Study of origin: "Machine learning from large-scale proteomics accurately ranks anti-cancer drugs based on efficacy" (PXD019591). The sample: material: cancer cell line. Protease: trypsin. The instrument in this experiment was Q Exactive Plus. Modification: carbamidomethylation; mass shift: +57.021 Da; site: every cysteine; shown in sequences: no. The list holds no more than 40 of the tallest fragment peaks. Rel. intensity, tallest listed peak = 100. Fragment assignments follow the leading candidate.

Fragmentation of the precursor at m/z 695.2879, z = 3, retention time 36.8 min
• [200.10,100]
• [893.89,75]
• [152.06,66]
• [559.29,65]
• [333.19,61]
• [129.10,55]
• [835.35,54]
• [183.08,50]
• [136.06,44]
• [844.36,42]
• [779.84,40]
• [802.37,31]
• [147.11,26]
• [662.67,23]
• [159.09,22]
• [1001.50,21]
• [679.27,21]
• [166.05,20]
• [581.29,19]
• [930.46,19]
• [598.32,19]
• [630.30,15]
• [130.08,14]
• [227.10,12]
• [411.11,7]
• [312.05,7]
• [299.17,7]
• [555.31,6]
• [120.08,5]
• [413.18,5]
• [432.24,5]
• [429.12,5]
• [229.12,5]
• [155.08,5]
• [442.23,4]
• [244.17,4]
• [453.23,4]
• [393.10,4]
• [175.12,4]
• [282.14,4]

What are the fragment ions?
129.10 y1-H2O, 130.08 y1-NH3, 147.11 y1, 159.09 imm. W, 183.08 b2-NH3, 200.10 b2, 227.10 int EP, 229.12 int VE, 282.14 b3-NH3, 299.17 b3, 333.19 y2, 413.18 int PEW, 559.29 y4, 630.30 y10++, 779.84 y13-H3PO4++, 802.37 y6, 844.36 y14-H3PO4++, 893.89 y15-H3PO4++, 930.46 y7, 1001.50 y8

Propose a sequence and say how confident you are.
AQVES(+79.97)DDEEAKNEPEWK 99%

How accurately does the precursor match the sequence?
The expected m/z is 695.2879, making the error 0.0 ppm.